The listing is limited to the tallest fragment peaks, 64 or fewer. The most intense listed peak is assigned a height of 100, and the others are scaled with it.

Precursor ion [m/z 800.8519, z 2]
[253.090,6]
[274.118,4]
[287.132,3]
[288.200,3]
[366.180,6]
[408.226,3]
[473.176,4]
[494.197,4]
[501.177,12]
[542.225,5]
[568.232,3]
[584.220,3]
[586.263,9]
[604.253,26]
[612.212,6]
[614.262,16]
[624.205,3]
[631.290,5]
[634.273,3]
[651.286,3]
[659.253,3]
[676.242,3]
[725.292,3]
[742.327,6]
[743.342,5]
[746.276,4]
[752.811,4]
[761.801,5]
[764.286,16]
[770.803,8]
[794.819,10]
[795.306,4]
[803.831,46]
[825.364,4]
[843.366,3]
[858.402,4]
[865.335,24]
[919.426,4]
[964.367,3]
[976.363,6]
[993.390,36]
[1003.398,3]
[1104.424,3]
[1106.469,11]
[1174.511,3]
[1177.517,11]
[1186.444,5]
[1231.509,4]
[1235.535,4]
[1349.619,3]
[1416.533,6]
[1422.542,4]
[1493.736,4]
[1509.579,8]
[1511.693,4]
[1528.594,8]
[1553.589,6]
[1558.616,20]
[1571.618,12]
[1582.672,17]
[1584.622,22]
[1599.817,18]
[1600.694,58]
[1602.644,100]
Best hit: DHLSDNYTLDHDR - 50%
Observed mass: 1599.689 Da
Assignments:
y4+: 542.225
y7+ +YTL: 919.426
y10+ +SDN: 1235.535
y12++ +HL: 743.342
b2+ +DH: 253.090
b3+ +L: 366.180
b5+ +SD: 568.232
b10+: 1174.511
prec+: 1600.694

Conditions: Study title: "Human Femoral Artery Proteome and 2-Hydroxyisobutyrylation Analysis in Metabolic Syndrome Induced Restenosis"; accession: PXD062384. The analysed material came from Homo sapiens. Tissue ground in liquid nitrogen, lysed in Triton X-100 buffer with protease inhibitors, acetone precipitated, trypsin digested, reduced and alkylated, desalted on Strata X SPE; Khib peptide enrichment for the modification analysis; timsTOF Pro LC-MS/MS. The protease used was trypsin. Measurements were performed with timsTOF Pro as the instrument. Fragments with a clear isotope pattern were recalculated as singly charged ions.